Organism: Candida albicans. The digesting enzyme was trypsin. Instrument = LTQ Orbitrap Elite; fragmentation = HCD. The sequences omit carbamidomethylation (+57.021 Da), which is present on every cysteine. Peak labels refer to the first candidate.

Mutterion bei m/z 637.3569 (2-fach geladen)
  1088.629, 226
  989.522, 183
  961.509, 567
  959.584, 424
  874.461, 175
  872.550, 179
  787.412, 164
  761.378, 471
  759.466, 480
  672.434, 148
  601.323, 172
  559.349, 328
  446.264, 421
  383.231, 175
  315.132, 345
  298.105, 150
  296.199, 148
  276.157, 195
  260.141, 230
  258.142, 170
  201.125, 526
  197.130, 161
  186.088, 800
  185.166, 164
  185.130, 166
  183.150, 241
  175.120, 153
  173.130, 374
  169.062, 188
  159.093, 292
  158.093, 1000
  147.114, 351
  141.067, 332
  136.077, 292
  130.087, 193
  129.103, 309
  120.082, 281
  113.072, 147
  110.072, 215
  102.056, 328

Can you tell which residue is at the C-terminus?
Lysine (K).

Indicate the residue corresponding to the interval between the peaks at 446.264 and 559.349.
The distance between the peaks is 113.085, which fits the residue mass of leucine or isoleucine (L/I), 113.084.

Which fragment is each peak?
102.056 immonium E
129.103 y1-H2O
130.087 y1-NH3
147.114 y1
158.093 a2
169.062 b2-NH3
173.130 internal SL-CO
186.088 b2
201.125 internal SL
276.157 y2
298.105 b3-NH3
315.132 b3
446.264 y4
559.349 y5
672.434 y6
759.466 y7
872.550 y8
959.584 y9
1088.629 y10

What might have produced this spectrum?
{"NAESLSILGIEK": "confident, 99%"}

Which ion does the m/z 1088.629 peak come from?
m/z 1088.629 is identified as y10, representing the last 10 residues (ESLSILGIEK), charge 1+.

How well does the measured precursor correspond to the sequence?
Computed m/z 637.3535, giving +5.3 ppm error.

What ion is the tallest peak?
The ion at m/z 158.093 is a2, corresponding to the first 2 residues (NA), charge 1+, minus CO.